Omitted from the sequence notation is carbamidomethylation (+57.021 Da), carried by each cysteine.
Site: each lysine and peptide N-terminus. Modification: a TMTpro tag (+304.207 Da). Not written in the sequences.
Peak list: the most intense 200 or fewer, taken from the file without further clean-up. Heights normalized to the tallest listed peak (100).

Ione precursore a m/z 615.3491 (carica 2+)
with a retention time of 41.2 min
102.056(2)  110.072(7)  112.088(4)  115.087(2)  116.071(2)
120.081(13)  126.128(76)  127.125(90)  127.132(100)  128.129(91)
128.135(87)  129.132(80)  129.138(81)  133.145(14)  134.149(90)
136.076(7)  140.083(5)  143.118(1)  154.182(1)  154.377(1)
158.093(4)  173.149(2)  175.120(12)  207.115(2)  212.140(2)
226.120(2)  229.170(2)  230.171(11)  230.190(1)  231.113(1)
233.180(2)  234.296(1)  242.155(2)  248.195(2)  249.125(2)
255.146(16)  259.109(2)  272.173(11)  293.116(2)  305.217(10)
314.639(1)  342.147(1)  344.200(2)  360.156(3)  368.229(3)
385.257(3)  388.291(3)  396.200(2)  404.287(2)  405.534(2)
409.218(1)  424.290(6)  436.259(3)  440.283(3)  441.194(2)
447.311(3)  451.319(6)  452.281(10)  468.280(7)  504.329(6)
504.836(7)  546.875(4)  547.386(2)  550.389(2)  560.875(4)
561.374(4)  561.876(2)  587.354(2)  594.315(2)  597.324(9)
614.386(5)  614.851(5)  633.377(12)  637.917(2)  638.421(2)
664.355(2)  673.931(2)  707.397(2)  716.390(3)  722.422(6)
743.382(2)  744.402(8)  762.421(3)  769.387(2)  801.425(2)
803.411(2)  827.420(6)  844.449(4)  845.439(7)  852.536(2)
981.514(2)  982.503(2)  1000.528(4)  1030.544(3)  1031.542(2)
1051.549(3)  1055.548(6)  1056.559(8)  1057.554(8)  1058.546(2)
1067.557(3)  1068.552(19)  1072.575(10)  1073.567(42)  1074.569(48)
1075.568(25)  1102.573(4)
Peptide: YEFTLPR
Probability: 0.99
Elemental formula: C52[13C]7H89N11[15N]2O15
Precursor error: +4.9 ppm
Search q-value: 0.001
Residues the ladder does not order: F3-T4
Peak identities: 102.056 [E immonium], 112.088 [R-NH3 immonium], 120.081 [F immonium], 126.128 [reporter ion], 127.125 [reporter ion], 127.132 [reporter ion], 128.129 [reporter ion], 128.135 [reporter ion], 129.132 [reporter ion], 129.138 [reporter ion], 133.145 [reporter ion], 134.149 [reporter ion], 136.076 [Y immonium], 158.093 [y1-NH3], 175.120 [y1], 255.146 [y2-NH3], 272.173 [y2], 305.217 [intact tag], 368.229 [y3-NH3], 385.257 [y3], 440.283 [a1], 468.280 [b1], 597.324 [b2], 633.377 [y5], 762.421 [y6], 845.439 [b4]

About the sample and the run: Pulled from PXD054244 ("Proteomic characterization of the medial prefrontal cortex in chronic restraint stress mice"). The sample material stems from Mus musculus. Experimental condition: material: medial prefrontal cortex. Enzyme used for proteolysis: trypsin. Measurements were performed with Orbitrap Fusion Lumos as the instrument.